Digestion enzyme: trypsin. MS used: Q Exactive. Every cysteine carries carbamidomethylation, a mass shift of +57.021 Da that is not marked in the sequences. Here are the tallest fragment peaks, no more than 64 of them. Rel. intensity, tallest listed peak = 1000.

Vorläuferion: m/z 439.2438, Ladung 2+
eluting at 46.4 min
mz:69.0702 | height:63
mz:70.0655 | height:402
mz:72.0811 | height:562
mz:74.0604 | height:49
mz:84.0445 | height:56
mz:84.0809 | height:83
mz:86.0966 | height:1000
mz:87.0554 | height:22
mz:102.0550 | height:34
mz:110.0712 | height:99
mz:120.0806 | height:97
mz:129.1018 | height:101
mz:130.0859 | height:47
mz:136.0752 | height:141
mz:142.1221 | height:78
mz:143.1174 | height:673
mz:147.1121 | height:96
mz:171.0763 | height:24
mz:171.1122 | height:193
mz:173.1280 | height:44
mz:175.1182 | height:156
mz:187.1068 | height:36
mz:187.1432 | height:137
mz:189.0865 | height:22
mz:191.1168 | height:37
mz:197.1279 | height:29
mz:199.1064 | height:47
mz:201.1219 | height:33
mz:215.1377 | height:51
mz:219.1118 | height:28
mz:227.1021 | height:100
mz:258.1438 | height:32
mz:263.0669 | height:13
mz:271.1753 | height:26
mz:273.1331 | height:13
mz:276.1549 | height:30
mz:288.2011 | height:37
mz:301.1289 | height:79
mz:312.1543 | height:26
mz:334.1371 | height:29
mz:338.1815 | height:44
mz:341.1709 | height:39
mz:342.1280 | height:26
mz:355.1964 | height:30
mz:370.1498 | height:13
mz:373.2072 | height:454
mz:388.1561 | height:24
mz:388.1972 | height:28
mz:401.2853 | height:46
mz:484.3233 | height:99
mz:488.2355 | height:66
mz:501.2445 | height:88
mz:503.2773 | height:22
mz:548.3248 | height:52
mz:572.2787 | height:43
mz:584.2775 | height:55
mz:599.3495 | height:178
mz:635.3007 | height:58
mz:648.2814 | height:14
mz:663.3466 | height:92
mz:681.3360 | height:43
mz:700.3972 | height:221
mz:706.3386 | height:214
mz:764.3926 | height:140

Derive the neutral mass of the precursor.
876.473 Da, the result of (m/z minus 1.00728) times 2.

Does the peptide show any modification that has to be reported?
Yes, it carries oxidation on M4.

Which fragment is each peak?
{"175.1182": "y1 +R", "288.2011": "y2 +I", "401.2853": "y3 +I", "548.3248": "y4 +M(+15.99)", "663.3466": "y5 +D", "764.3926": "y6 +T", "215.1377": "b2 +IT", "271.1753": "y2-17", "484.3233": "y4-64", "599.3495": "y5-64", "700.3972": "y6-64", "197.1279": "b2-18", "312.1543": "b3-18", "572.2787": "b5-18", "187.1432": "a2", "74.0604": "Imm-T", "86.0966": "Imm-L/I"}

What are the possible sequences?
* ITDM(+15.99)IIR (confidence 0.99)

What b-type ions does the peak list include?
b2.

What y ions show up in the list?
y1, y2, y3, y4, y5 and y6.